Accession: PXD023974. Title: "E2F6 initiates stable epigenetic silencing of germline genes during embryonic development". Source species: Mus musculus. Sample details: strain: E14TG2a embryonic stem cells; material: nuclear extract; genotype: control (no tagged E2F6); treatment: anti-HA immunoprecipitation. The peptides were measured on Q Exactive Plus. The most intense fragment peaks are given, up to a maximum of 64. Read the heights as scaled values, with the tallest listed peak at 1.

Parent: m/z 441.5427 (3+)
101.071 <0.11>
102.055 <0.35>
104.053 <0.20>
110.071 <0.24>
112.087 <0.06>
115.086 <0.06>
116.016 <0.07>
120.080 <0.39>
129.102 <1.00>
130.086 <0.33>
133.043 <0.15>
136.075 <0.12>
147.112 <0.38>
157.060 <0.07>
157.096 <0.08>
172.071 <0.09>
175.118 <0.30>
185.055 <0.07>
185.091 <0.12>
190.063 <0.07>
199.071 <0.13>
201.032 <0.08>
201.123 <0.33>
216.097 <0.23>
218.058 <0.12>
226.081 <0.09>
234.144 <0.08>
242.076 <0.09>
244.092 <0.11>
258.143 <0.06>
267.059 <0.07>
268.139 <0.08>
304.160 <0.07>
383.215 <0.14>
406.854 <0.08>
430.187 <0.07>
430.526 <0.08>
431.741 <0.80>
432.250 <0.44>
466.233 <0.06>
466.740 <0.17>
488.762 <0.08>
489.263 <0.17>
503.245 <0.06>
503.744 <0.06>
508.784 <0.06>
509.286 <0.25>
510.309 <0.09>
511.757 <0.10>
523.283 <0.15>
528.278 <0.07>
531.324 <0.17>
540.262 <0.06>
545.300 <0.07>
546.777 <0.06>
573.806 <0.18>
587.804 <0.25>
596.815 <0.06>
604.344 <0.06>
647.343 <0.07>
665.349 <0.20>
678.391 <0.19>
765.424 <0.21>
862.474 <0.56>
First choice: NEGC(+57.02)PSFVKER [99%]
Modifications: carbamidomethylation on C4
Molecular formula: C55H87N17O19S
Calculated mass: 1321.6085 Da
Intensity explained: 42%
Bonds covered: 8 of 10
From protein: THO complex subunit 1 (Thoc1, Q8R3N6)
Protein's organism: Mus musculus
Precursor neutral mass: 1321.606 Da
Peak labels:
175.118 → y1 +R
304.160 → y2 +E
531.324 → y4 +VK
678.391 → y5 +F
765.424 → y6 +S
383.215 → y6^2+
862.474 → y7 +P
431.741 → y7^2+
511.757 → y8^2+ +C(+57.02)
540.262 → y9^2+ +G
244.092 → b2 +NE
503.245 → y8-17^2+
226.081 → b2-18
216.097 → a2
102.055 → immonium E
112.087 → immonium R-17
120.080 → immonium F
133.043 → immonium C(cam)
432.250 → y7^2+ iso1
503.744 → y8-17^2+ iso1